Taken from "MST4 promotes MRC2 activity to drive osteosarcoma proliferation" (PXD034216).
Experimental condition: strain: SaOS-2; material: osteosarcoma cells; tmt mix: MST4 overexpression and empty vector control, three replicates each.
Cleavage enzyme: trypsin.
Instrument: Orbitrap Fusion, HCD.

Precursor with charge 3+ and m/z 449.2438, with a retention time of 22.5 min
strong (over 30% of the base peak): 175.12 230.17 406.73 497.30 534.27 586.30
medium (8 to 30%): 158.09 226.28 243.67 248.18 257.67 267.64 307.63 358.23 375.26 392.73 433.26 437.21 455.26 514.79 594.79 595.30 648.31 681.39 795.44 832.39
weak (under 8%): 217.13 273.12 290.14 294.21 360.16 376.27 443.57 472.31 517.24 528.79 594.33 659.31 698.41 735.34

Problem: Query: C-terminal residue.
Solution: Arginine, i.e. R.

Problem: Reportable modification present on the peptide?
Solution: Yes. Modification entry: a TMT 6/10/11-plex tag on the N-terminus.

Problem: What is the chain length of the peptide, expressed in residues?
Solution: The peptide is 9 residues long.

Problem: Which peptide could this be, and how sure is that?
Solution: (+229.16)-QRPSNPFDR [confident, 99%]

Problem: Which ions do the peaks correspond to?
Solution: [(175.12, "y1"), (406.73, "b5++"), (534.27, "y4"), (230.17, "intact tag"), (586.30, "b8++"), (497.30, "b2-NH3"), (832.39, "y7"), (358.23, "b1"), (455.26, "b6++"), (267.64, "y4++"), (257.67, "b2++"), (437.21, "y3"), (158.09, "y1-NH3"), (681.39, "b4-NH3"), (795.44, "b5-NH3"), (648.31, "y5"), (273.12, "y2-NH3"), (735.34, "y6"), (517.24, "y4-NH3"), (698.41, "b4"), (528.79, "b7++"), (290.14, "y2")]

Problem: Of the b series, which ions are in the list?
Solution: b1, b2, b4, b5, b6, b7 and b8.

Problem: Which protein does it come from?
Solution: Palmitoyltransferase ZDHHC12 (ZDHHC12, Q96GR4), residues 225 to 233.